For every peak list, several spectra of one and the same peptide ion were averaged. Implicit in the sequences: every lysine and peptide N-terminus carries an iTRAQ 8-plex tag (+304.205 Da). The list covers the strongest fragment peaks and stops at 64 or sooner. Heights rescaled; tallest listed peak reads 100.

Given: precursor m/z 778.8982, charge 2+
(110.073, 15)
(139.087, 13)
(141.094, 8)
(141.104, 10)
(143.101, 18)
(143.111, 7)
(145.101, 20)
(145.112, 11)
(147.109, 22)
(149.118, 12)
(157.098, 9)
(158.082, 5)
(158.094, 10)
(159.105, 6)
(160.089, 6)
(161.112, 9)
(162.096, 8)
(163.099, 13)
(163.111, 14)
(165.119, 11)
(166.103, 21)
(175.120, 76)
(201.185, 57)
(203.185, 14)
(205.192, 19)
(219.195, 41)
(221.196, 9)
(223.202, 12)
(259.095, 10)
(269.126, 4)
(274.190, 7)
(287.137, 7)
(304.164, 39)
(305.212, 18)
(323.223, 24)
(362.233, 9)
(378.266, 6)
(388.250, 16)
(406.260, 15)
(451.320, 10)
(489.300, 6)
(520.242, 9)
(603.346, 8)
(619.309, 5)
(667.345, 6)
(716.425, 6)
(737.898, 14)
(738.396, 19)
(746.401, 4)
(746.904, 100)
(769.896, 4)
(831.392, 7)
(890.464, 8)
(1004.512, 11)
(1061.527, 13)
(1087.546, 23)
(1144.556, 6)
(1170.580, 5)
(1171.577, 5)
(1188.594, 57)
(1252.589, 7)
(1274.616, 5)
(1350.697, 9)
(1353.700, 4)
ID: TM[Oxidation]NLGTVSEER, 99%
PTMs: oxidation on M2 | Calculated mass: 1555.7819 Da | Explained intensity: 37% | From protein: Aerobic respiration control protein ArcA (arcA, P0A9Q1) | Organism: Escherichia coli | Order taken from the database: L4-T6, S8-E9
Peak assignments:
175.120: y1
304.164: y2
520.242: y4
619.309: y5
890.464: y8
1004.512: y9
406.260: b1
667.345: b3
158.094: y1-17
287.137: y2-17
1087.546: y10-64
489.300: b2-64
603.346: b3-64
716.425: b4-64
378.266: a1
746.904: prec-64^2+
769.896: prec-18^2+
305.212: intact tag

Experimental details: Organism: Escherichia coli. Precursor fragmentation: HCD.